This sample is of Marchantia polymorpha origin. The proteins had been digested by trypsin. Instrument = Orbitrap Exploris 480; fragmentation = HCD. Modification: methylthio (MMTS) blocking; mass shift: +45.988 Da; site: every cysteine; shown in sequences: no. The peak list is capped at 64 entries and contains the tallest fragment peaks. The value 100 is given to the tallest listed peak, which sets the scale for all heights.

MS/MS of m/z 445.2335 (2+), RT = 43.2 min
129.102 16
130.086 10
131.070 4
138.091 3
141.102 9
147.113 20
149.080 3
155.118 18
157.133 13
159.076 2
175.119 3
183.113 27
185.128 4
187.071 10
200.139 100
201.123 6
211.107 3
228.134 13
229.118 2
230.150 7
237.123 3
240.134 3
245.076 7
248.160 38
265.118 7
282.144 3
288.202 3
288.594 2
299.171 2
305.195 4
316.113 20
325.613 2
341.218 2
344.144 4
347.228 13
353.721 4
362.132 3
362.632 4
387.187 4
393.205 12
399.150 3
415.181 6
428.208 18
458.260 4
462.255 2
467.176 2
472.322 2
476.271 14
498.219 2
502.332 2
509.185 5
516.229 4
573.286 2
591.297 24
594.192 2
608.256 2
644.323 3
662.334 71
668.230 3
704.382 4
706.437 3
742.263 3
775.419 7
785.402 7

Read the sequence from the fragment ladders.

The precursor at m/z 445.2335 with charge 2+ has a neutral mass of 888.452 Da.

y ions, from the C-terminus, starting at water plus a proton (19.018):
y1 147.113: +128.095 = K
y2 248.160: +101.047 = T
y3 347.228: +99.068 = V
y4 476.271: +129.043 = E
y5 591.297: +115.026 = D
y6 662.334: +71.037 = A
y7 775.419: +113.085 = L/I
From the final y ion to the full peptide (MH+): 114.04 = N

b ladder (N-terminus first), start = proton (1.007):
b2 228.134: +227.127 = tentatively A + R, or L/I + N, or Q + V, order unknown
b3 299.171: +71.037 = A

For the matched peptide, NLADEVTK, the calculated mass is 888.455 Da. Note that the steps do not separate L from I.

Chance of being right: 99%
Labelled peaks:
mz,ion
200.139,a2
662.334,y6
248.160,y2
183.113,int(VT-H2O)
591.297,y5
316.113,int(ADE)
147.113,y1
129.102,y1-H2O
476.271,y4
347.228,y3
228.134,b2
157.133,int(LA-CO)
187.071,int(AD)
130.086,y1-NH3
230.150,y2-H2O
775.419,y7
245.076,int(DE)
201.123,int(VT)
415.181,int(ADEV)
458.260,y4-H2O
185.128,int(LA)
344.144,int(DEV)
211.107,b2-NH3
644.323,y6-H2O
282.144,b3-NH3
159.076,int(AD-CO)
229.118,int(EV)
573.286,y5-H2O
299.171,b3